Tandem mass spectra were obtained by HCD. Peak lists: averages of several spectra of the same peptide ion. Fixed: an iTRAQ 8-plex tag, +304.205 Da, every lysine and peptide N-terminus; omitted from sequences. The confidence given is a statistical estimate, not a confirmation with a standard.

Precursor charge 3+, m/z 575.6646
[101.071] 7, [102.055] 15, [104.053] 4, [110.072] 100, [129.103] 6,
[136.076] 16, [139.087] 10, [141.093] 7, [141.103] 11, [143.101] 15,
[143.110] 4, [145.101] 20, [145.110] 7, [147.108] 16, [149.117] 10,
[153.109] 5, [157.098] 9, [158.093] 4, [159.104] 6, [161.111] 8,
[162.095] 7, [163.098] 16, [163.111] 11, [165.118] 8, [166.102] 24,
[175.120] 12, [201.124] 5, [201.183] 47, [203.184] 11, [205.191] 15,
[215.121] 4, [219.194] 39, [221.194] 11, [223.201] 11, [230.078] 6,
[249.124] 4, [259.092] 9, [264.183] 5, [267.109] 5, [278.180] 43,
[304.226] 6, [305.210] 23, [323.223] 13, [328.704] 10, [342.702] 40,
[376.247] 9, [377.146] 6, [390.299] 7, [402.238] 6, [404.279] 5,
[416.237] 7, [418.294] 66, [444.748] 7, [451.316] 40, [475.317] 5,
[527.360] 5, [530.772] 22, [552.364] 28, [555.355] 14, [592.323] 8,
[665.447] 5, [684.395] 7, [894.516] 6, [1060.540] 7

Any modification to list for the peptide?
Nope.

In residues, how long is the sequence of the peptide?
Peptide length = 10 residues.

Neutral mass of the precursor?
First m/z − 1.00728, then × 3: 1723.972 Da.

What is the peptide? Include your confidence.
LHEFGGDITK - 99%

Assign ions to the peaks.
ion	m/z
y1	451.316
y2	552.364
y3	665.447
y6	894.516
b1	418.294
b2	555.355
b2++	278.180
b3	684.395
b3++	342.702
b4++	416.237
b5++	444.748
b7	1060.540
b7++	530.772
a1	390.299
a2	527.360
internal-GGD	230.078
internal-HE	267.109
internal-FGGD	377.146
immonium E	102.055
immonium H	110.072
intact tag	305.210

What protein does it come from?
Serine/threonine kinase YeaG (yeaG, P0ACY3), residues 184 to 193.

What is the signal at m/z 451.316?
m/z 451.316, ion y1, the last residue (K), charge 1+.